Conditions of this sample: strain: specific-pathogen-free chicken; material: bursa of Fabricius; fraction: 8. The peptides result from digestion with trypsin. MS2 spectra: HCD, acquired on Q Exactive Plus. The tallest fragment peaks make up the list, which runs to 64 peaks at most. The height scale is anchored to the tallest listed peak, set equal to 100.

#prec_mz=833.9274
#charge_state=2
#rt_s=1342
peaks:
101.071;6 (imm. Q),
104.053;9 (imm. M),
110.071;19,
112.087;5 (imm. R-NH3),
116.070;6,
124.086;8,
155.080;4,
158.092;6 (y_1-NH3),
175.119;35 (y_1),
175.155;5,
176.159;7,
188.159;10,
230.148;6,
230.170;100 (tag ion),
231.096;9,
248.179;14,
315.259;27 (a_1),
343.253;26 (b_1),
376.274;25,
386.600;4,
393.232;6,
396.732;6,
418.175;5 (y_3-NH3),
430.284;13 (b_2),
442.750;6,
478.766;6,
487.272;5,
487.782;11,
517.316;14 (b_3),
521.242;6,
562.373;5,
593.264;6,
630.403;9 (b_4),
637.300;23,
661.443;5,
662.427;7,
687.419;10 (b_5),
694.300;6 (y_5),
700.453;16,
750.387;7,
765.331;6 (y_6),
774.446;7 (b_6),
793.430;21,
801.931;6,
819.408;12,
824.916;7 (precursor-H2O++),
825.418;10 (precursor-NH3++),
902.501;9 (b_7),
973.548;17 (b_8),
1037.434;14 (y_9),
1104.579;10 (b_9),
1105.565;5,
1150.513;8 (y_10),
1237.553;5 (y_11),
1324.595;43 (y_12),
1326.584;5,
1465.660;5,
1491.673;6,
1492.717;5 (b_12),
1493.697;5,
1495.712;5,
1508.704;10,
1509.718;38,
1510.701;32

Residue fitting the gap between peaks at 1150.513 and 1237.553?
The interval measures 87.040 and matches serine (S), residue mass 87.032.

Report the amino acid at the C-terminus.
R (arginine).

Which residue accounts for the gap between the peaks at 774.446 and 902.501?
The spacing comes out at 128.055. That corresponds to glutamine (Q), residue mass 128.059.

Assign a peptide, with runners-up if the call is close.
(tmt)-ISSLGSQAMQMER
Probability: 99%
Not ruled out: -

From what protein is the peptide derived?
BCR activator of RhoGEF and GTPase (BCR, E1C0M5), residues 265 to 277.

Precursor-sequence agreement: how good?
Calculation gives m/z 833.9263, hence an error of +1.3 ppm.

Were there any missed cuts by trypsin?
Zero missed sites.

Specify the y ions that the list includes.
y1, y5, y6, y9, y10, y11 and y12.